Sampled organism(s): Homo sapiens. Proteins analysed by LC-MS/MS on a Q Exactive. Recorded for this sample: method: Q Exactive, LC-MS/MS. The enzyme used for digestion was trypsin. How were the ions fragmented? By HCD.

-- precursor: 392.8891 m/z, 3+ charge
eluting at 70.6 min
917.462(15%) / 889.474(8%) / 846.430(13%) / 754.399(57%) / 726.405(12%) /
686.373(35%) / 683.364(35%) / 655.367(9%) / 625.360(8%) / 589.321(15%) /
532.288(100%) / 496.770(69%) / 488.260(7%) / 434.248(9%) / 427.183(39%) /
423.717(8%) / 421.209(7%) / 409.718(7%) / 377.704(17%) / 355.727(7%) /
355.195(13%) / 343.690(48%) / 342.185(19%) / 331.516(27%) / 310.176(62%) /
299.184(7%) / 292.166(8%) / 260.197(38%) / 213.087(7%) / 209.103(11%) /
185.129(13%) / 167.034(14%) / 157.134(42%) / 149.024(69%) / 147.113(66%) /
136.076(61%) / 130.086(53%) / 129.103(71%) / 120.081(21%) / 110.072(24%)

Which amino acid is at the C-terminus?
Lysine (K).

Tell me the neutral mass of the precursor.
Subtract 1.00728 from the m/z and multiply the result by 3: 1175.645 Da.

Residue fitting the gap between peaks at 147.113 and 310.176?
The residue matching the gap of 163.063 is tyrosine (Y), residue mass 163.063.

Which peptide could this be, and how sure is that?
LAHRLFEYK 0.98

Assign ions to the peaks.
147.113  y1
310.176  y2
496.770  y7(2+)
331.516  y7(3+)
532.288  y8(2+)
355.195  y8(3+)
185.129  b2
434.248  b7(2+)
129.103  y1-H2O
130.086  y1-NH3
292.166  y2-H2O
421.209  y3-H2O
488.260  y7-NH3(2+)
157.134  a2
209.103  AH internal
110.072  imm(H)
120.081  imm(F)
136.076  imm(Y)